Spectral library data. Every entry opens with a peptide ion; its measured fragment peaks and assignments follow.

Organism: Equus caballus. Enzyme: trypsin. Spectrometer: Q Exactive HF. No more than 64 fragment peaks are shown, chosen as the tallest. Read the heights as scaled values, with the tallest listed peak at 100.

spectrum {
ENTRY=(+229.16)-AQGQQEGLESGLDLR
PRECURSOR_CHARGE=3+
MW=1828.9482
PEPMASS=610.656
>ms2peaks
110.072;10
120.081;6
158.092;6 y1-NH3
167.055;8
173.149;6
175.086;10
175.119;19 y1
176.160;5
188.160;7
230.170;73 intact tag
239.095;14
241.082;6
248.180;5
273.212;7 a1
285.010;6
288.203;34 y2
299.061;8
301.207;7 b1
343.254;7
345.197;35
355.070;22
356.070;25
373.080;5
376.275;52
403.229;6 y3
416.271;12
429.265;15 b2
444.265;13
469.261;7 b3-NH3
472.296;13
486.286;16 b3
491.302;6
503.314;8
517.281;6
562.356;14
563.359;22
573.335;11 y5
574.838;8
580.839;100
586.351;8 a4
594.340;10
602.341;11
614.345;25 b4
644.396;9
656.343;6
657.348;13
660.366;13 y6
689.382;10
698.354;6
717.308;5
742.403;8 b5
771.399;6 y7-H2O
774.435;7
775.437;13
776.441;20
789.411;17 y7
928.470;13 b7
959.513;11 y9
1002.544;9
1004.547;10
1061.571;8
1062.567;12
1063.573;13
1066.587;5
}
Assignment confidence: 0.99

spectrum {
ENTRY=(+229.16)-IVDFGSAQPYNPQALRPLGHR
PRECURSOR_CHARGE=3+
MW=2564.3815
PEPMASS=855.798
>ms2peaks
110.072;6 H immonium
120.081;7 F immonium
136.076;8 Y immonium
157.108;4 y1-H2O
158.092;7 y1-NH3
173.150;5
175.119;71 y1
176.160;7
186.153;5
188.160;7
230.170;100 intact tag
233.128;9 int(PY-CO)
248.181;25
261.123;6 int(PY)
301.243;5
315.259;26 a1
329.239;5
343.254;33 b1
365.239;6
375.166;12 int(PYN)
376.275;7
393.233;15
442.323;14 b2
451.254;5
492.301;7
535.307;5
557.350;39 b3
564.325;5 y10-NH3 2+
572.839;8 y10 2+
579.336;20 y5
593.348;5
704.420;7 b4
718.411;5 y6-NH3
759.918;11 y13 2+
761.440;11 b5
820.478;5 a6
830.460;9 b6-H2O
832.474;5
832.975;8
848.471;15 b6
850.124;8 precursor-NH3 3+
901.497;5 b7-H2O
902.536;6 y8-NH3
919.507;15 b7
931.493;7 y17 2+
1005.027;22 y18 2+
1019.581;4 a8
1047.567;27 b8
1062.542;7 y19 2+
1112.074;11 y20 2+
1127.644;23
1144.675;5 y10
1169.117;4
1196.135;7 b20 2+
1204.627;14
1218.654;8
1241.687;7 y11-NH3
1317.719;6
1318.722;7
1501.802;13
1518.831;4
1552.809;8
1553.821;11
1555.831;10
}
Assignment confidence: 0.99

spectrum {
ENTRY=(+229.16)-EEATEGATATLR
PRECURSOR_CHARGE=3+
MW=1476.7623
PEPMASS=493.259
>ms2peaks
110.072;27
112.087;8 R-NH3 immonium
145.097;16 int(AT-CO)
158.092;13 y1-NH3
166.061;9
169.061;7 int(EG-H2O)
173.092;22 int(AT)
175.119;47 y1
179.090;14
187.071;8 int(EG)
187.144;11 int(TL-CO)
214.117;34
215.139;8 int(TL)
224.100;10
230.170;37 intact tag
246.156;9
255.145;7
262.151;33
266.122;9
267.107;7
271.176;15 y2-NH3
272.166;9 y5-H2O 2+
284.133;20
288.203;8 y2
307.670;13
321.668;17
322.187;14
331.217;9 a1
336.195;7 y7-H2O 2+
359.212;29 b1
372.192;8
376.275;13
382.708;10
386.190;12
389.251;46 y3
414.721;18
460.260;19
460.287;49 y4
462.755;21
472.246;9
483.767;26
488.255;100 b2
517.309;7
531.298;18 a3
543.325;9 y5-H2O
559.292;87 b3
561.335;75 y5
616.313;13
632.373;12 y6
642.329;68 b4-H2O
651.409;9
660.339;44 b4
660.900;7
671.384;21 y7-H2O
689.394;60 y7
701.410;24
722.390;10
723.393;17
761.385;9 a5
789.384;19 b5
800.425;13 y8-H2O
818.433;15 y8
846.403;42 b6
962.552;11
}
Assignment confidence: 0.99

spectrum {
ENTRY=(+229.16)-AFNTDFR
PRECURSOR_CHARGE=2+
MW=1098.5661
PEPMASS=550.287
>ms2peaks
110.072;3
112.087;3 R-NH3 immonium
115.087;4
116.071;3
120.081;25 F immonium
157.108;2 y1-H2O
158.092;10 y1-NH3
173.150;3
175.119;28 y1
175.156;2
176.159;3
186.153;2
188.160;5
190.097;9
229.166;2
230.170;42 intact tag
235.108;2
248.181;3
262.118;3 int(FN)
262.155;1
263.139;2
273.212;9 a1
287.150;2
288.203;2
301.207;16 b1
305.161;12 y2-NH3
309.184;2
322.187;100 y2
345.197;5
376.276;12
402.218;8
420.281;3 a2
429.284;2
433.297;2
448.276;9 b2
473.328;4
487.308;10
489.359;2
515.303;13
534.324;2 a3
562.318;10 b3
586.412;18
612.355;1
619.340;2
628.387;3
635.370;3 a4
645.354;2 b4-H2O
663.366;5 b4
697.444;2
706.409;4
725.440;2
743.451;2
756.517;4
760.383;1 b5-H2O
761.370;2 b5-NH3
778.393;34 b5
799.372;3 y6
870.411;2
871.544;2
941.445;5
942.446;8
942.586;4
943.582;8
945.595;3
}
Assignment confidence: 0.99